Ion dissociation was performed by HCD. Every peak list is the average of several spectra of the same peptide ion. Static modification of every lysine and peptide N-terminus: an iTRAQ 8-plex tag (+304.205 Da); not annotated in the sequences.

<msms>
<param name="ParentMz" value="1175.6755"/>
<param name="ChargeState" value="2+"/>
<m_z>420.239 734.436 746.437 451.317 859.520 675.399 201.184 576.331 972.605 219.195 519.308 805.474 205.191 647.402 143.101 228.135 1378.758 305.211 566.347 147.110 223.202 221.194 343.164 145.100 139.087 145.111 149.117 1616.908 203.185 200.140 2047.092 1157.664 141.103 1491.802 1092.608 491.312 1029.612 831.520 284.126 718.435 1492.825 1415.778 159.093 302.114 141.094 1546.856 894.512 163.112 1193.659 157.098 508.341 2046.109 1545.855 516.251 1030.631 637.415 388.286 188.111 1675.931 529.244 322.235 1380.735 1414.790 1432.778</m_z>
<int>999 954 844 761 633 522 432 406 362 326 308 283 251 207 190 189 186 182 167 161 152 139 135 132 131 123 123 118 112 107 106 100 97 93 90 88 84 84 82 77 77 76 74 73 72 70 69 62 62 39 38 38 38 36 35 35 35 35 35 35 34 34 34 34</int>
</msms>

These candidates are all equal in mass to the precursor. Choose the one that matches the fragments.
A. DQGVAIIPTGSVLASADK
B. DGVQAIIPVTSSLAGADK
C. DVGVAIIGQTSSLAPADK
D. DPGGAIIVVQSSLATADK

Answer: C
Match counts for b and y ions: 5 for A, 5 for B, 21 for C and 3 for D.

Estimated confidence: 99%
What each peak is: 157.10 -> internal-VG | 228.14 -> internal-GVA | 284.13 -> internal-PAD | 305.21 -> tag ion | 420.24 -> b1 | 451.32 -> y1 | 491.31 -> a2 | 519.31 -> b2 | 566.35 -> y2 | 576.33 -> b3 | 647.40 -> a4 | 675.40 -> b4 | 718.44 -> a5 | 734.44 -> y4 | 746.44 -> b5 | 805.47 -> y5 | 831.52 -> a6 | 859.52 -> b6 | 972.61 -> b7 | 1029.61 -> b8 | 1030.63 -> b8 M+1 | 1092.61 -> y8 | 1157.66 -> b9 | 1193.66 -> y9 | 1378.76 -> y11 | 1414.79 -> b12-H2O | 1415.78 -> b12-NH3 | 1432.78 -> b12 | 1491.80 -> y12 | 1492.83 -> y12 M+1 | 1545.86 -> b13 | 1546.86 -> b13 M+1 | 1616.91 -> b14 | 1675.93 -> y14